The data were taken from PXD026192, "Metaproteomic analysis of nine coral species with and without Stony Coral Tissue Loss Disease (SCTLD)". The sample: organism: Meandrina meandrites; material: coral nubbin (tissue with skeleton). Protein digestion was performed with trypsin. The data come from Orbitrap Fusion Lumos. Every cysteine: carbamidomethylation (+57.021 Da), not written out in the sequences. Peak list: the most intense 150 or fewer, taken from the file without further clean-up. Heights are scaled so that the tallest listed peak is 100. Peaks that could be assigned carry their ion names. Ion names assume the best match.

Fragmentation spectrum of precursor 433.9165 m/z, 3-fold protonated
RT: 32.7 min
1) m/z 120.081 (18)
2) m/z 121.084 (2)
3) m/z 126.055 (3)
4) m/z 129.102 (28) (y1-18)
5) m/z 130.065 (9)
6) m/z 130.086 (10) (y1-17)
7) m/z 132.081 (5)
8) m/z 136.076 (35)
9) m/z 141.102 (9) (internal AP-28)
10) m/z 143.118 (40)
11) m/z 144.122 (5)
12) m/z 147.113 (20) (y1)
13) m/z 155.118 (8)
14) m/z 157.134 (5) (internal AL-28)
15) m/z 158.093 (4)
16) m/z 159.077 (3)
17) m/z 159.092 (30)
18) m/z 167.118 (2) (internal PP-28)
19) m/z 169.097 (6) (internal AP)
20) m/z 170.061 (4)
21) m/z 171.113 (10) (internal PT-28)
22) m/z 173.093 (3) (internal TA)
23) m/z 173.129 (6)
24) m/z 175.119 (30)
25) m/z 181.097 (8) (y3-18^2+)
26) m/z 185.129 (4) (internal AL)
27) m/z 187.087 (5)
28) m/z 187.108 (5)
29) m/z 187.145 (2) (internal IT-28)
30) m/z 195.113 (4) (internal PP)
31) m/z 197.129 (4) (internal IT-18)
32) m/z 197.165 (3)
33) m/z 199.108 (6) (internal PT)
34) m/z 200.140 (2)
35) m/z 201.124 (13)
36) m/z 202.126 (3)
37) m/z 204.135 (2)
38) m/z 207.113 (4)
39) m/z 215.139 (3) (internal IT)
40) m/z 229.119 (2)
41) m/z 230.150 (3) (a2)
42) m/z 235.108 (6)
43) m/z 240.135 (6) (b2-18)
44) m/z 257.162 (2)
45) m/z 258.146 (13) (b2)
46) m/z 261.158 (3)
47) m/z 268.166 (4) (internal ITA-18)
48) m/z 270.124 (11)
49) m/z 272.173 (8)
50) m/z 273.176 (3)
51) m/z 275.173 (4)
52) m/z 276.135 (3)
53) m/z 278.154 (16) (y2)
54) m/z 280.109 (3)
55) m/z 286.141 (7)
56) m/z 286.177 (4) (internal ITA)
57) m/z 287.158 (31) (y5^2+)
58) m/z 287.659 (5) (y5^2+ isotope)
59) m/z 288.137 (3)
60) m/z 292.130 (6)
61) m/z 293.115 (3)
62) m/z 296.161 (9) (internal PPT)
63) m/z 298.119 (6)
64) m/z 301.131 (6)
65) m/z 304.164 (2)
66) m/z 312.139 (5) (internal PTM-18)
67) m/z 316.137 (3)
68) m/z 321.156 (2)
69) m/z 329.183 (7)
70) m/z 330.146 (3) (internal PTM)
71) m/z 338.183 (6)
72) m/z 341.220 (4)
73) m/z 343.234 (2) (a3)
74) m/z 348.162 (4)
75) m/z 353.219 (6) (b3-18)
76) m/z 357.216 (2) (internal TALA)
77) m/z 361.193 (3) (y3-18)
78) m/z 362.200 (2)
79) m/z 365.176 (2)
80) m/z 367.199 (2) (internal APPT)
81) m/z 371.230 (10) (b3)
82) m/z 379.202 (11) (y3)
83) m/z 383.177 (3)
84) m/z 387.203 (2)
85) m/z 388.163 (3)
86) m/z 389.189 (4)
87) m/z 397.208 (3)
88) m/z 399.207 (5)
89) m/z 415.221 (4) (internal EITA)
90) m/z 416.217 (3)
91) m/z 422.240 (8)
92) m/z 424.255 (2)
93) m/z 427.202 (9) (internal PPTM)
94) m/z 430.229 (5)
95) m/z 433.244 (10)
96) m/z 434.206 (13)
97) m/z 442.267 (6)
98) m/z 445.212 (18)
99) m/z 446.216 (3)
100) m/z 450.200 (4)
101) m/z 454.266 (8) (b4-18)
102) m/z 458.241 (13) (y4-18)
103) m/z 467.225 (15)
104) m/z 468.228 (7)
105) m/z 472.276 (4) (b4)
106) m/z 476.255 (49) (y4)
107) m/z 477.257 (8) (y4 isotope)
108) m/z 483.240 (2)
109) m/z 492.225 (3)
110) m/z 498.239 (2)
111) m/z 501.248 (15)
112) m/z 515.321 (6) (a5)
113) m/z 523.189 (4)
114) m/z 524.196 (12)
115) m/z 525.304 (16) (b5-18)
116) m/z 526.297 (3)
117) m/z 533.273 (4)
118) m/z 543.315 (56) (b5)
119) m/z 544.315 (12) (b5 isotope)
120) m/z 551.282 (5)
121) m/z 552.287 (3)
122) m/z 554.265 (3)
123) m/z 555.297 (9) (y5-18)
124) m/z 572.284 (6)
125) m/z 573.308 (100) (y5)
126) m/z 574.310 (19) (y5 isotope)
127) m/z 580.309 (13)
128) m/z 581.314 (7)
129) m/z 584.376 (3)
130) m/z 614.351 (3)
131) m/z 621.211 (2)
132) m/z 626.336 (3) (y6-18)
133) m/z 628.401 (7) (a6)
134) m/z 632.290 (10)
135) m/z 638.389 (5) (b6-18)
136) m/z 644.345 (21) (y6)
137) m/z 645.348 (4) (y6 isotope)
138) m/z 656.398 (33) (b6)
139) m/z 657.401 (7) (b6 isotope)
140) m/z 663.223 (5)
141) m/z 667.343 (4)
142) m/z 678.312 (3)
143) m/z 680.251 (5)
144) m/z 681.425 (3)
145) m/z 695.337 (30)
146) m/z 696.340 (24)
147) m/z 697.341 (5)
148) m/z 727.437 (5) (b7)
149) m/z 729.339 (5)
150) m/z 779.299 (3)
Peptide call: KEITALAPPTMK (confident)
Chemical formula: C58H102N14O17S
Share of listed intensity explained: 50%
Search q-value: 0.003
Measured neutral mass: 1298.728 Da
Cleavage: one end was not made by the enzyme
Order not shown by the fragments: K1-E2